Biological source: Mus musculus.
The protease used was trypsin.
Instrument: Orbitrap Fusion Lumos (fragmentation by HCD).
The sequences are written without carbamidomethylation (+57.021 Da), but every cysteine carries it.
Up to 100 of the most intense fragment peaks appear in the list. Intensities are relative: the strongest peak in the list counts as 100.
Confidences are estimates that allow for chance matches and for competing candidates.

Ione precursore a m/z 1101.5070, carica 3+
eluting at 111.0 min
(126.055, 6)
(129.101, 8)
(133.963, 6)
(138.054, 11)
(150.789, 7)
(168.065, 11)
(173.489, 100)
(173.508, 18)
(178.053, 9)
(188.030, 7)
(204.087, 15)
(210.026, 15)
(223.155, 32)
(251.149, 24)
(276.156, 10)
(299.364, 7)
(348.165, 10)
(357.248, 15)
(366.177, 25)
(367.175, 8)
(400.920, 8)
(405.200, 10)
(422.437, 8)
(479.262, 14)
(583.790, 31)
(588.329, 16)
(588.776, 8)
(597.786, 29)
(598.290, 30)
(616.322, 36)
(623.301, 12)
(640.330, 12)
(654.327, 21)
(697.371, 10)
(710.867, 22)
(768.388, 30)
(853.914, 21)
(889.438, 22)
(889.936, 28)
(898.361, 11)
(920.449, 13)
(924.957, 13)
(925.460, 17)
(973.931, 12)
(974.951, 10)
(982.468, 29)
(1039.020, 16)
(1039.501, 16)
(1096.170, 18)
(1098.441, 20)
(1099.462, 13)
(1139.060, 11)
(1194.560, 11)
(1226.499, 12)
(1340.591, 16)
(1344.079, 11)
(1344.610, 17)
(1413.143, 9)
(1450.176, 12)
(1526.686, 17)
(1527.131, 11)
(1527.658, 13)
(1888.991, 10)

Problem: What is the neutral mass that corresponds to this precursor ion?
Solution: The neutral mass is 3301.499 Da, from (m/z − 1.00728) × 3.

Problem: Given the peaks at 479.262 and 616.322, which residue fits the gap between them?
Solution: It works out to 137.060, which fits histidine (H) (residue mass 137.059).

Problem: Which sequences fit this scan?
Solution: HIDIHPENTHILDGNAADLQAECDAFEEK, probability 0.99

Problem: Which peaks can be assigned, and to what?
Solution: 129.101 is y1-H2O | 223.155 is a2 | 251.149 is b2 | 276.156 is y2 | 348.165 is b3-H2O | 366.177 is b3 | 405.200 is y3 | 479.262 is b4 | 588.329 is a5 | 588.776 is b10-H2O²⁺ | 597.786 is b10²⁺ | 598.290 is b10²⁺ isotope | 616.322 is b5 | 623.301 is y5 | 654.327 is b11²⁺ | 710.867 is b12²⁺ | 768.388 is b13²⁺ | 853.914 is b15²⁺ | 889.438 is b16²⁺ | 889.936 is b16²⁺ isotope | 898.361 is y7 | 924.957 is b17²⁺ | 925.460 is b17²⁺ isotope | 982.468 is b18²⁺ | 1039.020 is b19²⁺ | 1039.501 is b9-H2O | 1098.441 is y9 | 1194.560 is b10 | 1226.499 is y10 | 1340.591 is b24²⁺ | 1344.079 is y24²⁺ | 1526.686 is y27²⁺

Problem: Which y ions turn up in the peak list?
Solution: y2, y3, y5, y7, y9, y10, y24 and y27.

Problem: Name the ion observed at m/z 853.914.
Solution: m/z 853.914 is b15²⁺: the first 15 residues (HIDIHPENTHILDGN), charge 2+.